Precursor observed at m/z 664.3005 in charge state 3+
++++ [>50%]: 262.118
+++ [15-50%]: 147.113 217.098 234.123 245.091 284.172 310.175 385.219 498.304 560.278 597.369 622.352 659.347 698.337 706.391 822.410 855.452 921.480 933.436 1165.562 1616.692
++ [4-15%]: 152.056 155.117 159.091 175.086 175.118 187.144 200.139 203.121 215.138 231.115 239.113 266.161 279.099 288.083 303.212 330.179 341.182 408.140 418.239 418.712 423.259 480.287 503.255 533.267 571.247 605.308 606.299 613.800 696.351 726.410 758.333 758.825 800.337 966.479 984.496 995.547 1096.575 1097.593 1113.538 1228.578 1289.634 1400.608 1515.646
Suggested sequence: FNLTDDGDEEEEVLTHK (secure)
Modified residues: none
Formula: C84H127N21O35
Precursor error: -0.3 ppm
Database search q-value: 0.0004
Protein: Nucleolar protein 14 (nol-14, Q9N3Q9)
Location: 101-117
Neutral mass: 1989.880 Da
Annotated peaks:
b2 262.118
y4 498.304
y1 147.113
y2 284.172
y7 855.452
y14 1616.692
b2-NH3 245.091
y3 385.219
a2 234.123
y5 597.369
y8 984.496
y6 726.410
y9 1113.538
y12 1400.608
y13 1515.646
y8-H2O 966.479
internal TH 239.113
internal DDG 288.083
internal LT 215.138
internal LT-CO 187.144
y13 2+ 758.333
y2-H2O 266.161
y10 1228.578
y14-NH3 2+ 800.337
y4-H2O 480.287

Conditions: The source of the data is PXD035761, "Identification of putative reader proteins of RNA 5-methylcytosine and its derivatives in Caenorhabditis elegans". Origin (species): Caenorhabditis elegans. Experimental condition: material: whole worm lysate, RNA bait pulldown; time: gravid adult; medium: NGM plates with E. coli HB101. The digestion used trypsin. MS used: Q Exactive. Fragment peaks have been charge-reduced to 1+ wherever their charge could be determined.